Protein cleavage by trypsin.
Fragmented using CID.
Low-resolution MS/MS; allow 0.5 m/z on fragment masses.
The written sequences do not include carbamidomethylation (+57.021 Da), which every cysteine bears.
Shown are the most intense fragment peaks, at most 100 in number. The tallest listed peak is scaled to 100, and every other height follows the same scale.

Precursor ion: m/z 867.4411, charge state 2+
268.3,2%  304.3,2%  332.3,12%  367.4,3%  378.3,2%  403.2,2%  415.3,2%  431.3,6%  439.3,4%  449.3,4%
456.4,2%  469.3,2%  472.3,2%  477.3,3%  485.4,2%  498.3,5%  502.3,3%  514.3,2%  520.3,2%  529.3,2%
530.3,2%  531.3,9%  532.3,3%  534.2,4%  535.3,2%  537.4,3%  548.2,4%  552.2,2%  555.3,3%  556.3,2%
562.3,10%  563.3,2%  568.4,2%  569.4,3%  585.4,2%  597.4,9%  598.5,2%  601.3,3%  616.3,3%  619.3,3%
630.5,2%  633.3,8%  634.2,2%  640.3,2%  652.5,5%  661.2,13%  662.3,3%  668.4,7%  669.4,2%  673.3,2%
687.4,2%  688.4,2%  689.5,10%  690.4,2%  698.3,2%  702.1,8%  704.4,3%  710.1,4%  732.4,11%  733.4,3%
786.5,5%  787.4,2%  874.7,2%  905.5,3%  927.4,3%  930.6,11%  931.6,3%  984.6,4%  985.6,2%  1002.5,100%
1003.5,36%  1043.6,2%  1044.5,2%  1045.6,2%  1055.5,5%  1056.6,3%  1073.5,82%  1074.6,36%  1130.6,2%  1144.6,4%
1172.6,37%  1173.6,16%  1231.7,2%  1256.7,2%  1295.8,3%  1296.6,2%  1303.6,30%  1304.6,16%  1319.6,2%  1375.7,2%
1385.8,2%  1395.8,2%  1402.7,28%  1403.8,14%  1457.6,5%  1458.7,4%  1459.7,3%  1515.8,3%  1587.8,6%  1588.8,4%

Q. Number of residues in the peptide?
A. Its length is 15 residues.

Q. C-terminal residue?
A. K (lysine).

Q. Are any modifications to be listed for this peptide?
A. Yes. To be listed: oxidation on M1.

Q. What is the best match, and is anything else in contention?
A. M[Oxidation]AIVMVAPTDHLYEK, strong, 90%

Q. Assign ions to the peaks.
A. 1002.5 is y8; 1073.5 is y9; 1172.6 is y10; 1074.6 is y9 isotope; 1003.5 is y8 isotope; 1303.6 is y11; 1402.7 is y12; 1304.6 is y11 isotope; 1173.6 is y10 isotope; 1403.8 is y12 isotope; 661.2 is b6; 332.3 is b3; 732.4 is b7; 930.6 is b9; 689.5 is y5; 562.3 is b5; 633.3 is a6; 702.1 is y12 2+; 1587.8 is b14; 431.3 is b4; 786.5 is y6-H2O; 652.5 is y11 2+; 1055.5 is y9-H2O; 984.6 is y8-H2O; 1458.7 is b13; 439.3 is y3; 1588.8 is b14 isotope; 662.3 is b6 isotope; 1459.7 is b13 isotope; 733.4 is b7 isotope; 537.4 is y9 2+; 704.4 is a7; 905.5 is y7; 1295.8 is b12; 1515.8 is y13; 931.6 is b9 isotope; 1045.6 is b10; 552.2 is y4; 403.2 is a4; 563.3 is b5 isotope; 1296.6 is b12 isotope; 690.4 is y5 isotope

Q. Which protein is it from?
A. Glutamine--fructose-6-phosphate aminotransferase [isomerizing] (glmS, A0A1Z3N4T2, Bdellovibrio bacteriovorus), residues 534 to 548.

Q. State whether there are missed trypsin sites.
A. No site was missed.